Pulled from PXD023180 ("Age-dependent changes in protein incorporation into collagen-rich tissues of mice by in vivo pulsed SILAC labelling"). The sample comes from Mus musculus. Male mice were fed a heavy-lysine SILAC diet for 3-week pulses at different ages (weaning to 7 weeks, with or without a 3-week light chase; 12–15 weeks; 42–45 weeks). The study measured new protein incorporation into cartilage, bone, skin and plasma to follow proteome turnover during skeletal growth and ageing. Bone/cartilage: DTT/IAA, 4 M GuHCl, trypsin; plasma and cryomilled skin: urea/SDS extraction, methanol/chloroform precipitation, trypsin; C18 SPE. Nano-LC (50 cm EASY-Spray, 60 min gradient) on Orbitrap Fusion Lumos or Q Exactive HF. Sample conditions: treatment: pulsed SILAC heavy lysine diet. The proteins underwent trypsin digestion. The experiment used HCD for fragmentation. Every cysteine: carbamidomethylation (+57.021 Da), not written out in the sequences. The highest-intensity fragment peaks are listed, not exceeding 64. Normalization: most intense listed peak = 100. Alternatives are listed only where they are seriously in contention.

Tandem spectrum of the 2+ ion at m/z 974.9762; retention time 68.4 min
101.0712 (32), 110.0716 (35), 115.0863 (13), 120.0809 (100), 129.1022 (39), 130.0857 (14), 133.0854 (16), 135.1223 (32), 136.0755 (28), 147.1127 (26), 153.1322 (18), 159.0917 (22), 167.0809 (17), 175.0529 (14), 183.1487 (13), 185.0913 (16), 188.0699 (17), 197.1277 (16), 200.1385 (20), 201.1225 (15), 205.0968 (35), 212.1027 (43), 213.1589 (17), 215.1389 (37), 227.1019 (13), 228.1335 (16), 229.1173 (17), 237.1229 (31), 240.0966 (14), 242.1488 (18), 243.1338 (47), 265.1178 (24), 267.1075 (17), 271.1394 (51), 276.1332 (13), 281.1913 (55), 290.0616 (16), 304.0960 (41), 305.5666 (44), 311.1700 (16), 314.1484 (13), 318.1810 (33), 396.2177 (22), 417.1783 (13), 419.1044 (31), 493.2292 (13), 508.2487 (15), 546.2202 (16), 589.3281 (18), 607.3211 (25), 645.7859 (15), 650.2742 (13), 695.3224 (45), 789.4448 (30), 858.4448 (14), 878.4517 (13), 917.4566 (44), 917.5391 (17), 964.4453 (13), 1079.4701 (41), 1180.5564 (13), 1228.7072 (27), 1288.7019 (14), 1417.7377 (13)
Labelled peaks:
205.10 → y1 +W
318.18 → y2 +I
917.46 → y16(2+)
508.25 → b5
607.32 → b6 +V
964.45 → b9 +NQD
1079.47 → b10 +D
645.79 → b12(2+) +PN
695.32 → b13(2+) +V
240.10 → b3-H2O
311.17 → internal PNV
101.07 → imm(Q)
110.07 → imm(H)
159.09 → imm(W)
Proposed peptide: DAAHLVNQDDPNVLEIW (confidence 0.99)
Chemical formula: C86H129N23O29; Precursor mass error: +2.7 ppm; Backbone bonds with an ion: 9 of 16; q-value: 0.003; From protein: Alanine--tRNA ligase, cytoplasmic (Aars1, Q8BGQ7); Species: Mus musculus; Measured neutral mass: 1947.938 Da; Peptide ends: one end was not made by the enzyme; Order taken from the database: A2-L5, N7-D9, P11-N12, L14-E15